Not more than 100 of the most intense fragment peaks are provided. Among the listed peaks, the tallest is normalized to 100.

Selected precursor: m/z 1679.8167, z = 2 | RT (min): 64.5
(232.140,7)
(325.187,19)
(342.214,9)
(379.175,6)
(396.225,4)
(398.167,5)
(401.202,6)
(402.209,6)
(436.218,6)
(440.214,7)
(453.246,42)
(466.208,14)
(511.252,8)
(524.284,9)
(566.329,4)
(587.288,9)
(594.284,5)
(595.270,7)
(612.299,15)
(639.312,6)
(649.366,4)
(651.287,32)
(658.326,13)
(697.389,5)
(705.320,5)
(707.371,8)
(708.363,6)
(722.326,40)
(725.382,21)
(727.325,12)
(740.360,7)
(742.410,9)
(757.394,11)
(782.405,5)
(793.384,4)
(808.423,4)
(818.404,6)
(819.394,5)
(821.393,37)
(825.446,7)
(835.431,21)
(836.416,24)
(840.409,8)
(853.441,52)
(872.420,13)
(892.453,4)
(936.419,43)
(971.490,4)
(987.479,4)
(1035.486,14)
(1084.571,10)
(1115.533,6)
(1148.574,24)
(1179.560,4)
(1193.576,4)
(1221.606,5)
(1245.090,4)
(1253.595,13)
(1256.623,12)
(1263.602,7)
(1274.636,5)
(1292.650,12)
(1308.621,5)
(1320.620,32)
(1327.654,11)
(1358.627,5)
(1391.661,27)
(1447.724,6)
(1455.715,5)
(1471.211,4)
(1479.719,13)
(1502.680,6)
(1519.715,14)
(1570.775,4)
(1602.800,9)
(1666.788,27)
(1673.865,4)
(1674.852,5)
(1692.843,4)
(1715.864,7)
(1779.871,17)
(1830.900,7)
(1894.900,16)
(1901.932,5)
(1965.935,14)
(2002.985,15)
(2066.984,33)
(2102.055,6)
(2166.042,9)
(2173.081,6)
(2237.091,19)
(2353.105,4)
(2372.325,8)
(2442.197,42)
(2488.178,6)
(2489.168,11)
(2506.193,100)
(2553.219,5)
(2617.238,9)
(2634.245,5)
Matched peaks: {"y2 +GR": 232.140, "y3 +M(+15.99)": 379.175, "y4 +S": 466.208, "y6 +GQ": 651.287, "y7 +A": 722.326, "y8 +V": 821.393, "y9 +D": 936.419, "y10 +V": 1035.486, "y11 +L": 1148.574, "y12 +D": 1263.602, "y13 +G": 1320.620, "y14 +A": 1391.661, "y15 +Q": 1519.715, "y16 +F": 1666.788, "y17 +I": 1779.871, "y18 +D": 1894.900, "y19 +A": 1965.935, "y20 +T": 2066.984, "y21 +V": 2166.042, "y22 +A": 2237.091, "y25 +PGD": 2506.193, "y25²⁺": 1253.595, "y26 +Q": 2634.245, "y29²⁺ +PNL": 1479.719, "b4": 401.202, "b6 +PN": 612.299, "b7 +L": 725.382, "b8 +Q": 853.441, "b12": 1193.576, "b13 +V": 1292.650, "b17": 1692.843, "y4-CH4SO": 402.209, "y6-CH4SO": 587.288, "y7-CH4SO": 658.326, "y8-CH4SO": 757.394, "y9-CH4SO": 872.420, "y10-CH4SO": 971.490, "y11-CH4SO": 1084.571, "y13-CH4SO": 1256.623, "y14-CH4SO": 1327.654, "y15-CH4SO": 1455.715, "y15-NH3": 1502.680, "y17-CH4SO": 1715.864, "y18-CH4SO": 1830.900, "y19-CH4SO": 1901.932, "y20-CH4SO": 2002.985, "y21-CH4SO": 2102.055, "y22-CH4SO": 2173.081, "y25-CH4SO": 2442.197, "y25-H2O": 2488.178, "y25-NH3": 2489.168, "y25-CH4SO²⁺": 1221.606, "y25-NH3²⁺": 1245.090, "y26-NH3": 2617.238, "y26-H2O²⁺": 1308.621, "y29-CH4SO²⁺": 1447.724, "y29-NH3²⁺": 1471.211, "b6-H2O": 594.284, "b6-NH3": 595.270, "b7-H2O": 707.371, "b7-NH3": 708.363, "b8-H2O": 835.431, "b8-NH3": 836.416, "b13-H2O": 1274.636, "a7": 697.389, "a8": 825.446, "PNL internal": 325.187, "APNL internal": 396.225, "DAPN internal": 398.167, "PGDAV internal": 440.214, "PNLQ internal": 453.246}
Leading candidate: LTDAPNLQPGDAVTADIFQAGDLVDVAGQSM(+15.99)GR
Probability: 99%
Formula: C142H228N40O52S
Precursor error: +1.2 ppm
Explained intensity: 86%
Cleavages seen: 24 of 32
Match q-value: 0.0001
Protein: Large ribosomal subunit protein uL3 (rplC, P73320)
Location: 86-118
Observed mass: 3357.619 Da
Order taken from the database: L1-A4, P5-N6, P9-D11, G28-Q29, G32-R33

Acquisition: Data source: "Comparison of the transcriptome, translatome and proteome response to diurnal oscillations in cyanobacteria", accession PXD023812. Organism: Synechocystis sp. PCC 6803 substr. GT-I. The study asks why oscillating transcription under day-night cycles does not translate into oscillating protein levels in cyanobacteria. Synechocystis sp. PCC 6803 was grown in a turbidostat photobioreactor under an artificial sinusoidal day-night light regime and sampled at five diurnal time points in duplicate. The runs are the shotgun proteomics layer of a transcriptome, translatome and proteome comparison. Sample conditions: strain: PCC 6803 substrain GT-I; material: cells; medium: BG-11; setting: turbidostat photobioreactor, artificial day-night light regime, 7% CO2. Enzymatic digestion was performed using trypsin. Fragmentation was carried out by HCD, with Q Exactive HF as the instrument.